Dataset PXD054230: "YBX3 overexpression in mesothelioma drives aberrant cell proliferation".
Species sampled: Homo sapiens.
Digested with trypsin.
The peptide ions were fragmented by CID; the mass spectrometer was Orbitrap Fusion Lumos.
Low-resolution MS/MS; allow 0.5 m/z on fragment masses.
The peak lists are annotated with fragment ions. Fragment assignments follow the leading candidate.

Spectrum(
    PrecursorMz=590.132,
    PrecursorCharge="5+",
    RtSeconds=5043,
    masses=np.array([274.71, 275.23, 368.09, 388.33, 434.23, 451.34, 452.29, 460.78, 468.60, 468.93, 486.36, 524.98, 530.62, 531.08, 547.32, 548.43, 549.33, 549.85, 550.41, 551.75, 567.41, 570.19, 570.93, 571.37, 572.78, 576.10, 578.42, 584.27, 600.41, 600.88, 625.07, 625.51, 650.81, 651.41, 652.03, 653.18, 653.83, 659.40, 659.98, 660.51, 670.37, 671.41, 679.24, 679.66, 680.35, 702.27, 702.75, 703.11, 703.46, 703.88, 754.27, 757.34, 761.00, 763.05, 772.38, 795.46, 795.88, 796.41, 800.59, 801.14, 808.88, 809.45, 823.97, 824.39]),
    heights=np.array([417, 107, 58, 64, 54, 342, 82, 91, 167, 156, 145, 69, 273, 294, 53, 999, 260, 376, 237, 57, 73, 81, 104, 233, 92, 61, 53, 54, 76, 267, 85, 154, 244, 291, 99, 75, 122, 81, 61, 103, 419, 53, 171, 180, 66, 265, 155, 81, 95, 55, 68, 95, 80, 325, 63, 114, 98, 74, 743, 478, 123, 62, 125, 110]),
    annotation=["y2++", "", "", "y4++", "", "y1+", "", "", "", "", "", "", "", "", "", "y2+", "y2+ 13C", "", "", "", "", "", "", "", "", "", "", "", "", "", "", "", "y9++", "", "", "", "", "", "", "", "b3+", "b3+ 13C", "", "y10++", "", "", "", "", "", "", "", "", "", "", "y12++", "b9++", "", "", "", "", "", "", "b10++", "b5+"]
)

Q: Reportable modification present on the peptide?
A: Yes, the peptide bears a TMTpro tag on the N-terminus, a TMTpro tag on K7 and a TMTpro tag on K19.

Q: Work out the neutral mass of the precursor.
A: 2945.624 Da, which is the difference m/z − 1.00728 multiplied by 5.

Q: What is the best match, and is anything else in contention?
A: (tmtpro)-FSMPGFK(tmtpro)GEGPDVDVNLPK(tmtpro), 90%

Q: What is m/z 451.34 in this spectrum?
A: Ion y1+ is the peak at m/z 451.34: the last residue (K), charge 1+.

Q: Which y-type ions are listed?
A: y1, y2, y4, y9, y10 and y12.